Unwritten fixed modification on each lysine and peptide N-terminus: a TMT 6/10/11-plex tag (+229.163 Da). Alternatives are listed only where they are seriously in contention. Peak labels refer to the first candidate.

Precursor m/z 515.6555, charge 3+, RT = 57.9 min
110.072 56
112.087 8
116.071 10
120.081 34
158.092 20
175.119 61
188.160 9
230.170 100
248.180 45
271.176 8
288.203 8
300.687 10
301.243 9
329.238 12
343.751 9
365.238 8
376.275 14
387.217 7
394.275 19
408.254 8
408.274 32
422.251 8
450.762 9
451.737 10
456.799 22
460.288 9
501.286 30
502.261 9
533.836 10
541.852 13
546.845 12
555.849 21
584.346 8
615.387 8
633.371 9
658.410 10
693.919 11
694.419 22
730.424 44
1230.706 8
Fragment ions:
y1 175.119
y2 288.203
y5 633.371
y6 730.424
b1 329.238
b2^2 343.751
b3^2 408.274
b4^2 456.799
b6^2 555.849
y1-NH3 158.092
y2-NH3 271.176
b6-H2O^2 546.845
a1 301.243
immonium R-NH3 112.087
immonium F 120.081
whole tag 230.170
Candidate sequences:
* VKEPPTFIR: 99%
PTMs: only the fixed ones | Elemental formula: C67[13C]8H123N15[15N]2O17 | Precursor error: -2.9 ppm | Explained intensity: 54% | Cleavages seen: 7 of 8 | Observed mass: 1543.945 Da | Order not shown by the fragments: P5-T6

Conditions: Source species: Equus caballus. Conditions of this sample: strain: Thoroughbred; material: gluteus medius muscle; mixed groups: 5 RER-susceptible and 5 control horses in one TMT11 multiplex. Digestion was done with trypsin. Acquisition instrument: Q Exactive HF.